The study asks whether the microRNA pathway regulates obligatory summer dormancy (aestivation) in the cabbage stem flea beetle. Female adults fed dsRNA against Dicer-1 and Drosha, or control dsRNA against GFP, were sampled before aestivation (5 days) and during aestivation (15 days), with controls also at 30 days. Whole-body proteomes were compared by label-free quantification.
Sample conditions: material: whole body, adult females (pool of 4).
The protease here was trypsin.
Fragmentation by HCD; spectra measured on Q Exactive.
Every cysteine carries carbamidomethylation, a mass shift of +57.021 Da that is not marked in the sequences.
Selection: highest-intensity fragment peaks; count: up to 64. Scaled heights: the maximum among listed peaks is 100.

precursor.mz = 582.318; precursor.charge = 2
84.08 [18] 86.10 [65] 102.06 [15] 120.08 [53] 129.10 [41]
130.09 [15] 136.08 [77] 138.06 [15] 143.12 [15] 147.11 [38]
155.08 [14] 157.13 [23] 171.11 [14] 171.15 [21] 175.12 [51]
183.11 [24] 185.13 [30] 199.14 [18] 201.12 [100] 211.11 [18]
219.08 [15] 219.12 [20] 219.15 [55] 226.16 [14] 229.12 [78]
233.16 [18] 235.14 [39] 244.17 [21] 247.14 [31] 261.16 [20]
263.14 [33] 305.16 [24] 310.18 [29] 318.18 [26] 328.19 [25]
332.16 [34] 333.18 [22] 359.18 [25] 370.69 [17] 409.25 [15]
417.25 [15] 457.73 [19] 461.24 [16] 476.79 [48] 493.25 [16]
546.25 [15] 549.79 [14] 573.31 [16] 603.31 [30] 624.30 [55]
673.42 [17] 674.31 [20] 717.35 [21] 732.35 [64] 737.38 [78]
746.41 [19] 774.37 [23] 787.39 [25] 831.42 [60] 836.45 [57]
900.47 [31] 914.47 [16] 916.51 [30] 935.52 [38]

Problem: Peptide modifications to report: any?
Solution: The answer is no.

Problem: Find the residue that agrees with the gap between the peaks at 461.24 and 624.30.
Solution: The observed gap, 163.06, agrees with the residue mass of tyrosine (Y), 163.06.

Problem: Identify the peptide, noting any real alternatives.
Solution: EVVVLYQGEK [high, 99%]

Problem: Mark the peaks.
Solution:
  201.12 a2
  737.38 y6
  229.12 b2
  136.08 Imm-Y
  86.10 Imm-L/I
  836.45 y7
  624.30 y5
  129.10 y1-H2O
  935.52 y8
  147.11 y1
  310.18 b3-H2O
  328.19 b3
  333.18 y3
  84.08 Imm-K-NH3
  211.11 b2-H2O
  461.24 y4
  573.31 precursor-H2O++
  409.25 b4-H2O
  102.06 a1
  130.09 y1-NH3
Further peaks fit a co-eluting peptide: VYLLQCPNR (2+, m/z 581.81): y1 175.12, b2 263.14, y4 546.25, y5 674.31, y6 787.39, y7 900.47